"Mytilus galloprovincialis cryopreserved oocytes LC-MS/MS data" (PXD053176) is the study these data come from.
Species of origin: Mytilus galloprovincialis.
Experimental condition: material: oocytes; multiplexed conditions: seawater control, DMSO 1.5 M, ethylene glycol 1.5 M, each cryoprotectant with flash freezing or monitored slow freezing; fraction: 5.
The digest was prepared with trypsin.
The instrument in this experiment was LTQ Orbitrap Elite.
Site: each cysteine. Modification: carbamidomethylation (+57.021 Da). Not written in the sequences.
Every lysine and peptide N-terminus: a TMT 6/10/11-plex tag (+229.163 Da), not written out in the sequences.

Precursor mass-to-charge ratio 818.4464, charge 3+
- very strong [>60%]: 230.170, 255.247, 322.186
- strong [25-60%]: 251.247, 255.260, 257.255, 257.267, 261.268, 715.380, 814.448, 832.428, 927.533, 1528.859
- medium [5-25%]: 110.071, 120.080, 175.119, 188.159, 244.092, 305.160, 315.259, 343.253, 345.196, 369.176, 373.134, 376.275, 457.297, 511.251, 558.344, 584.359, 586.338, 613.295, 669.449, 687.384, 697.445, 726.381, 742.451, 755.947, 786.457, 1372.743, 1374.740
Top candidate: DMHIPVGDLVVGDICQVK - possible, 60%; NIERLPYGNRTQYDQK - unlikely, 15%
Another sequence also explains some of the peaks.
Observed mass: 2452.317 Da
Peak identities (first sequence): 110.071: imm. H | 230.170: whole tag | 345.196: b1 | 376.275: y1 | 613.295: b3 | 726.381: b4
Another precursor seems to contribute: LNEEVLPEKIPGLQDFR, charge 3, m/z 819.14; its peaks: 175.119: y1 | 322.186: y2 | 457.297: b2 | 586.338: b3 | 715.380: b4 | 814.448: b5 | 832.428: y7 | 927.533: b6 | 1528.859: y11